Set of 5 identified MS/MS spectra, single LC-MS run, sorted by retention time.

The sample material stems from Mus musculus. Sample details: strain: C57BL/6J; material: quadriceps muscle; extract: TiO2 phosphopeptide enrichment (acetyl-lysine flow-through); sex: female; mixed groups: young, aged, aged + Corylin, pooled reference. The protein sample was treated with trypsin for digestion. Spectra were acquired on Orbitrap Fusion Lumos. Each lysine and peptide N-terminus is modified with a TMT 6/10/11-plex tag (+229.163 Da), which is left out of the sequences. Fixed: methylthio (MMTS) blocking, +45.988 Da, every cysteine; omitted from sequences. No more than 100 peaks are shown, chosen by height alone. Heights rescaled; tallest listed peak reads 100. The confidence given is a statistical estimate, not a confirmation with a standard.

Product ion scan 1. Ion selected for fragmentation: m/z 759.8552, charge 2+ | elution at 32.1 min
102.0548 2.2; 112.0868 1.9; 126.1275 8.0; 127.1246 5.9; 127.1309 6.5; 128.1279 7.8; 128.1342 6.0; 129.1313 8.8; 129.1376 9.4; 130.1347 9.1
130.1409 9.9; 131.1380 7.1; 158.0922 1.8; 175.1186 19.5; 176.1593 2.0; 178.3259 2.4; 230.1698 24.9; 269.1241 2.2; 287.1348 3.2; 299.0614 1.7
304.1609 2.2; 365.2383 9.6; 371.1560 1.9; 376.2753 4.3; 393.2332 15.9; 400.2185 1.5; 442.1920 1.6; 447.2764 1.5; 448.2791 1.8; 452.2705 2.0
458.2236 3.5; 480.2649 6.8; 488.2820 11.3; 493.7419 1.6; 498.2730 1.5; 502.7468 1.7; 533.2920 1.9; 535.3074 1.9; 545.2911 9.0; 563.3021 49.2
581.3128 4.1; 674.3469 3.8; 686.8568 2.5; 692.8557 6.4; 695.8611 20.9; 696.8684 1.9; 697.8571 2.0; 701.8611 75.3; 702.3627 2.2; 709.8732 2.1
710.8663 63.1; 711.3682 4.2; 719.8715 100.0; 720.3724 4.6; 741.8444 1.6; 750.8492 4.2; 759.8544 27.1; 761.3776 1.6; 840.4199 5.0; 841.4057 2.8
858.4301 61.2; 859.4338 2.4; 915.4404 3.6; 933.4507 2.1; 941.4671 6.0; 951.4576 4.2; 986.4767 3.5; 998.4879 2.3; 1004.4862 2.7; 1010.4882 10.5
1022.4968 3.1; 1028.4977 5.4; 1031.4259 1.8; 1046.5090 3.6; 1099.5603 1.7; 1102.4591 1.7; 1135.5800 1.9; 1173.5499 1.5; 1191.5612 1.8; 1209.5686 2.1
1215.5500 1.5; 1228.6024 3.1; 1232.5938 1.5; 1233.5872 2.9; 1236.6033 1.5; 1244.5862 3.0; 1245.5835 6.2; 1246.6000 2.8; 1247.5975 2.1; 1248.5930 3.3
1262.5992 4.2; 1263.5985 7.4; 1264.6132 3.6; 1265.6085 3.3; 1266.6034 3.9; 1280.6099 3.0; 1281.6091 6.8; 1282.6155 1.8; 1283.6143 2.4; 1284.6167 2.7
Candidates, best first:
1) YST[Phospho]PSGEALER (prob. 98%)
Monoisotopic mass: 1517.6966 Da | Precursor neutral mass: 1517.696 Da
Identified fragments:
imm(E) 102.0548
imm(R-NH3) 112.0868
reporter ion 126.1275
reporter ion 127.1246
reporter ion 127.1309
reporter ion 128.1279
reporter ion 128.1342
reporter ion 129.1313
reporter ion 129.1376
reporter ion 130.1347
reporter ion 130.1409
reporter ion 131.1380
y1-NH3 158.0922
y1 175.1186
whole tag 230.1698
y2-NH3 287.1348
y2 304.1609
a1 365.2383
internal PSGE 371.1560
b1 393.2332
y3-NH3 400.2185
internal PSGEA 442.1920
a2 452.2705
b2 480.2649
y4 488.2820
b3-H3PO4 563.3021
y6 674.3469
precursor-H3PO4++ 710.8663
precursor-H3PO4++ iso1 711.3682
precursor-H2O++ 750.8492
precursor++ 759.8544
y8-H2O 840.4199
y8-NH3 841.4057
y8 858.4301
y8 iso1 859.4338
b7-H3PO4 933.4507
y9-H3PO4 941.4671
b8-H3PO4 1004.4862
y10-H3PO4 1028.4977
b7 1031.4259
b8 1102.4591
b9 1215.5500

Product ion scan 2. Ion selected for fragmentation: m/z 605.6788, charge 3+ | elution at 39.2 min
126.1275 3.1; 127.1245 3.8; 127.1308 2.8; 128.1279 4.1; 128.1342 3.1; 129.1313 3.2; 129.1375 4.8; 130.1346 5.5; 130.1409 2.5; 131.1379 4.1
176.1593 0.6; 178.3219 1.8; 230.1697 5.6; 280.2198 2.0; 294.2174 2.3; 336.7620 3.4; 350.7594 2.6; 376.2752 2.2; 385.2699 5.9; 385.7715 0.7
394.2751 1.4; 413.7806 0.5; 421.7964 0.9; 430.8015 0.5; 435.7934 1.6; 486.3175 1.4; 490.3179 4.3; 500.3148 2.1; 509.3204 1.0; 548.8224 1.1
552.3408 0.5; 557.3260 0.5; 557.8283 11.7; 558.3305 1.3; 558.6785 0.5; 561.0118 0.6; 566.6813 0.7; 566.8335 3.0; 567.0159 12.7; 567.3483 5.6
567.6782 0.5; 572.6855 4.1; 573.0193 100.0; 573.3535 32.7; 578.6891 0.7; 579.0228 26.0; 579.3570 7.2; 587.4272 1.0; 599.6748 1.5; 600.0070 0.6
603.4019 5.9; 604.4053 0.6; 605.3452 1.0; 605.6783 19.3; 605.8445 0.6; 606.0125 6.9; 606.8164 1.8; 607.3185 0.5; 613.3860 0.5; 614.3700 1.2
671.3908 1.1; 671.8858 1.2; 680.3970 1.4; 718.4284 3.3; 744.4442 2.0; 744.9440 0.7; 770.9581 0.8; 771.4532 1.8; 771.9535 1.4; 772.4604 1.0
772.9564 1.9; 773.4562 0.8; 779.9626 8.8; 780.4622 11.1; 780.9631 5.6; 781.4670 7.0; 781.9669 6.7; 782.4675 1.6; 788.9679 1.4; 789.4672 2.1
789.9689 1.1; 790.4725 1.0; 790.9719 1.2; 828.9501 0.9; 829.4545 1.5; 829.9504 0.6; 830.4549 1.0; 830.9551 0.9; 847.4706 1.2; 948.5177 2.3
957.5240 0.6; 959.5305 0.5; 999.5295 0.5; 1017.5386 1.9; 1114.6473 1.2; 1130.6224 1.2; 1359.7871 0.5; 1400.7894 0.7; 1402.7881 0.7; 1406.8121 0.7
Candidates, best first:
1) KIS[Phospho]TEDINK (prob. 95%)
Monoisotopic mass: 1814.0159 Da | Precursor neutral mass: 1814.015 Da
Identified fragments:
reporter ion 126.1275
reporter ion 127.1245
reporter ion 127.1308
reporter ion 128.1279
reporter ion 128.1342
reporter ion 129.1313
reporter ion 129.1375
reporter ion 130.1346
reporter ion 130.1409
reporter ion 131.1379
whole tag 230.1697
b1++ 294.2174
b2++ 350.7594
y1 376.2752
b3-H3PO4++ 385.2699
b3-H3PO4++ iso1 385.7715
b4-H3PO4++ 435.7934
y2 490.3179
b5-H3PO4++ 500.3148
b6-H3PO4++ 557.8283
b6-H3PO4++ iso1 558.3305
precursor-H3PO4+++ 573.0193
precursor-H3PO4+++ iso1 573.3535
b1 587.4272
precursor-H2O+++ 599.6748
precursor-H2O+++ iso1 600.0070
y3 603.4019
y3 iso1 604.4053
precursor+++ 605.6783
precursor+++ iso1 606.0125
b7-H3PO4++ 614.3700
b8-H3PO4++ 671.3908
y4 718.4284
y5-H2O 829.4545
y5-H2O iso1 830.4549
y5 847.4706
y6 948.5177
y7-H3PO4 1017.5386
b6-H3PO4 1114.6473
y8-H3PO4 1130.6224

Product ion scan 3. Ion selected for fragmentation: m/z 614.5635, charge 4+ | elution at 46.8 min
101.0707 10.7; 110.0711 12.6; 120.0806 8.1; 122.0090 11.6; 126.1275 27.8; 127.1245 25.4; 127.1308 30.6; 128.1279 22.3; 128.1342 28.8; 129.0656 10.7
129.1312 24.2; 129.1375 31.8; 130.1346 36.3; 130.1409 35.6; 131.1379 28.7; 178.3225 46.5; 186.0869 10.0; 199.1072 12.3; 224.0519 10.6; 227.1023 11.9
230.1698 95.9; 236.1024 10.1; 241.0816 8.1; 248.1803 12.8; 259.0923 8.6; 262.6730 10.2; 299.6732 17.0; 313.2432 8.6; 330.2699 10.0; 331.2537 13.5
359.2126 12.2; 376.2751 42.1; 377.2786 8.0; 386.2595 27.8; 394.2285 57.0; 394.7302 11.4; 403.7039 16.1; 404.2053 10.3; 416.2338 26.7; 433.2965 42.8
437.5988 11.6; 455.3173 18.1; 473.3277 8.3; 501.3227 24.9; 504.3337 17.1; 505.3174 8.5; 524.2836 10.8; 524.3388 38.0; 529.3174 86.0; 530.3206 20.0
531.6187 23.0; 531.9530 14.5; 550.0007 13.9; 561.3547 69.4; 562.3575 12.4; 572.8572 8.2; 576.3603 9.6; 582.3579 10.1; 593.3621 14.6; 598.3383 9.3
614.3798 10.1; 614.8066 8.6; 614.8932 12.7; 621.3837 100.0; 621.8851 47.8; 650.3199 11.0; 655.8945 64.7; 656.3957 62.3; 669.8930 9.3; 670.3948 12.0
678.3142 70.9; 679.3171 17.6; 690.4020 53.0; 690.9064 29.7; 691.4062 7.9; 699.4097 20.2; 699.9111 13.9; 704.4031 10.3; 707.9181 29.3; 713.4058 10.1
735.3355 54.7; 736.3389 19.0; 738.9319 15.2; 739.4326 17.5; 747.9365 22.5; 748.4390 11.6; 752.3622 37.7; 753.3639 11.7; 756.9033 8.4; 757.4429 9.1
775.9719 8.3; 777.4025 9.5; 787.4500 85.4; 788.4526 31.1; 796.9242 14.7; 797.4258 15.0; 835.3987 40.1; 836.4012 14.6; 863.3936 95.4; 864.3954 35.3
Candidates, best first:
1) EGLCGQPSS[Phospho]PKPEGAGK (prob. 95%)
Monoisotopic mass: 2454.2257 Da | Precursor neutral mass: 2454.225 Da
Identified fragments:
imm(Q) 101.0707
reporter ion 126.1275
reporter ion 127.1245
reporter ion 127.1308
reporter ion 128.1279
reporter ion 128.1342
internal GA 129.0656
reporter ion 129.1312
reporter ion 129.1375
reporter ion 130.1346
reporter ion 130.1409
reporter ion 131.1379
internal GQ 186.0869
internal PE-CO 199.1072
internal PE 227.1023
whole tag 230.1698
b1 359.2126
y1 376.2751
y1 iso1 377.2786
y6++ 394.2285
y6++ iso1 394.7302
b2 416.2338
y2 433.2965
internal PK 455.3173
a3 501.3227
y3 504.3337
b3 529.3174
b3 iso1 530.3206
y11+++ 531.6187
y11+++ iso1 531.9530
y4 561.3547
y4 iso1 562.3575
y7++ 572.8572
y8++ 621.3837
y8++ iso1 621.8851
a4 650.3199
y9-H3PO4++ 655.8945
y9-H3PO4++ iso1 656.3957
b4 678.3142
b4 iso1 679.3171
y5 690.4020
y5 iso1 691.4062
y10-H3PO4++ 699.4097
y10-H3PO4++ iso1 699.9111
b5 735.3355
b5 iso1 736.3389
y11-H3PO4++ 747.9365
y11-H3PO4++ iso1 748.4390
y6 787.4500
y6 iso1 788.4526
y11++ 796.9242
y11++ iso1 797.4258
a6 835.3987
a6 iso1 836.4012
b6 863.3936
b6 iso1 864.3954

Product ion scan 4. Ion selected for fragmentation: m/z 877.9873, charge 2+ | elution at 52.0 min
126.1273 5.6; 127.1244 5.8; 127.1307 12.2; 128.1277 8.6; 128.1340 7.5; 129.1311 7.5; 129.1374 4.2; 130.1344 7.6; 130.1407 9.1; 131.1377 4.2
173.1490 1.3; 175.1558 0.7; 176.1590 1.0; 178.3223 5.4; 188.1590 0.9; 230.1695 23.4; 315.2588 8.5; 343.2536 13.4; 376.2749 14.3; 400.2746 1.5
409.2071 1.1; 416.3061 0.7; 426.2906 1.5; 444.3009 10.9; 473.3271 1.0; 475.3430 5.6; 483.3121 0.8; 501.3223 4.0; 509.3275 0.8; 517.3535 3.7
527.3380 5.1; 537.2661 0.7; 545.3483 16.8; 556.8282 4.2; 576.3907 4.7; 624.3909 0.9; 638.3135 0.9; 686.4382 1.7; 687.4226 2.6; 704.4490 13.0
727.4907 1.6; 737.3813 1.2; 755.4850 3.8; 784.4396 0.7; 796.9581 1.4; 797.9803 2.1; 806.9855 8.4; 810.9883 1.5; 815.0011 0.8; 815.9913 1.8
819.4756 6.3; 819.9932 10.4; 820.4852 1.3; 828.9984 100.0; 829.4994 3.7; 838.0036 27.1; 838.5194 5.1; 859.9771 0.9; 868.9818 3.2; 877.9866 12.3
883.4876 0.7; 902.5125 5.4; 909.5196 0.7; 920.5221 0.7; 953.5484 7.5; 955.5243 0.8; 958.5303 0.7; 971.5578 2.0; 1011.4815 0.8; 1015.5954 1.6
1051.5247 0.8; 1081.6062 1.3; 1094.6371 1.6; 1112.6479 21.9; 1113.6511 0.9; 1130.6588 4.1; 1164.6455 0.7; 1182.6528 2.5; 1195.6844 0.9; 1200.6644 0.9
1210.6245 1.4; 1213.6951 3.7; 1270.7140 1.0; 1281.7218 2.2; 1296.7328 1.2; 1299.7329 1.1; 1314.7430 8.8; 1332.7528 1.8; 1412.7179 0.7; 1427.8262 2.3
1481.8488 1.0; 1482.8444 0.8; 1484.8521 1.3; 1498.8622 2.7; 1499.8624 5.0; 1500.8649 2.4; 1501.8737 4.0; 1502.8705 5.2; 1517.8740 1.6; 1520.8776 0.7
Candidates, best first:
1) ITTPLT[Phospho]DQTVK (prob. 99%)
Monoisotopic mass: 1753.9633 Da | Precursor neutral mass: 1753.960 Da
Identified fragments:
reporter ion 126.1273
reporter ion 127.1244
reporter ion 127.1307
reporter ion 128.1277
reporter ion 128.1340
reporter ion 129.1311
reporter ion 129.1374
reporter ion 130.1344
reporter ion 130.1407
reporter ion 131.1377
whole tag 230.1695
a1 315.2588
b1 343.2536
y1 376.2749
a2 416.3061
b2-H2O 426.2906
b2 444.3009
y2 475.3430
a3 517.3535
b3-H2O 527.3380
b3 545.3483
y8-H3PO4++ 556.8282
y3 576.3907
b4-H2O 624.3909
y4-H2O 686.4382
y4-NH3 687.4226
y4 704.4490
a5 727.4907
b5 755.4850
y5 819.4756
y5 iso1 820.4852
precursor-H3PO4++ 828.9984
precursor-H3PO4++ iso1 829.4994
b6-H3PO4 838.5194
precursor-H2O++ 868.9818
precursor++ 877.9866
y6-H3PO4 902.5125
b7-H3PO4 953.5484
y7-H3PO4 1015.5954
b7 1051.5247
b8-H3PO4 1081.6062
y8-H3PO4 1112.6479
y8-H3PO4 iso1 1113.6511
b9-H3PO4 1182.6528
y8 1210.6245
y9-H3PO4 1213.6951
b10-H3PO4 1281.7218
y10-H3PO4 1314.7430
y10 1412.7179

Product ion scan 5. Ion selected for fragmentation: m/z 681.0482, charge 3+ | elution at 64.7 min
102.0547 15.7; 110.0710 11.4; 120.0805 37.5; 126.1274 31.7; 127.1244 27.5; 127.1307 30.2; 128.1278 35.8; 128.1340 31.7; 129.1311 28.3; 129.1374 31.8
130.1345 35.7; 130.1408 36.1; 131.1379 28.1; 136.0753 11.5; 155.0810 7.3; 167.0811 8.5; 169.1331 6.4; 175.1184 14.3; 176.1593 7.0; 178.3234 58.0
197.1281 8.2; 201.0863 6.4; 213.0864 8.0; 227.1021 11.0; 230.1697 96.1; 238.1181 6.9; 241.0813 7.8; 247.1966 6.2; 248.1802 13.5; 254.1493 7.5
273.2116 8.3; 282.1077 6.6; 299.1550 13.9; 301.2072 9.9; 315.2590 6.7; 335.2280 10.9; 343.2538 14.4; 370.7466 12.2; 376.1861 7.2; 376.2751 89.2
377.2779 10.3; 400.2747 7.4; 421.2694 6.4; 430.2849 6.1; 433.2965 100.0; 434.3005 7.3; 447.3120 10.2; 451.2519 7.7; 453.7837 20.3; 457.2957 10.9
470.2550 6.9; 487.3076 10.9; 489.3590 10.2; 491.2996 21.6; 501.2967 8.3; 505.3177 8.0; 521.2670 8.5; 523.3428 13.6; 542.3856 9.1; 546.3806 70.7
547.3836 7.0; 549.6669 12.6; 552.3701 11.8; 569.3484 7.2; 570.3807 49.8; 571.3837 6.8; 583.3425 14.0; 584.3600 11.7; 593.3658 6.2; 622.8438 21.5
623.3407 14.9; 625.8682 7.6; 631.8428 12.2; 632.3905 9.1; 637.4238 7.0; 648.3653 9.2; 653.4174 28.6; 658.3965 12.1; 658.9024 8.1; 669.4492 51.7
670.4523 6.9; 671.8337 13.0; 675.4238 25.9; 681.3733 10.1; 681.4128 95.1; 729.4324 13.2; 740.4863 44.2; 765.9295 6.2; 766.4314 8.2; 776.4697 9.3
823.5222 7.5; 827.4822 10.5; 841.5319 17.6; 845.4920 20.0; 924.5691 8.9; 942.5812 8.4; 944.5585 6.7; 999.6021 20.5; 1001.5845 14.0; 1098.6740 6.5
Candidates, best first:
1) AVGIVATTGVS[Phospho]TEIGK (prob. 95%)
Monoisotopic mass: 2040.1274 Da | Precursor neutral mass: 2040.123 Da
Identified fragments:
imm(E) 102.0547
reporter ion 126.1274
reporter ion 127.1244
reporter ion 127.1307
reporter ion 128.1278
reporter ion 128.1340
reporter ion 129.1311
reporter ion 129.1374
reporter ion 130.1345
reporter ion 130.1408
reporter ion 131.1379
whole tag 230.1697
a1 273.2116
b1 301.2072
y1 376.2751
y1 iso1 377.2779
b2 400.2747
y2 433.2965
y2 iso1 434.3005
b3 457.2957
y8-H3PO4++ 501.2967
a4 542.3856
y3 546.3806
y3 iso1 547.3836
b4-H2O 552.3701
b4 570.3807
b4 iso1 571.3837
y4-NH3 658.3965
b5 669.4492
b5 iso1 670.4523
y4 675.4238
b6 740.4863
y5 776.4697
b7-H2O 823.5222
b7 841.5319
y6-H3PO4 845.4920
b8-H2O 924.5691
b8 942.5812
y7-H3PO4 944.5585
b9 999.6021
y8-H3PO4 1001.5845
b10 1098.6740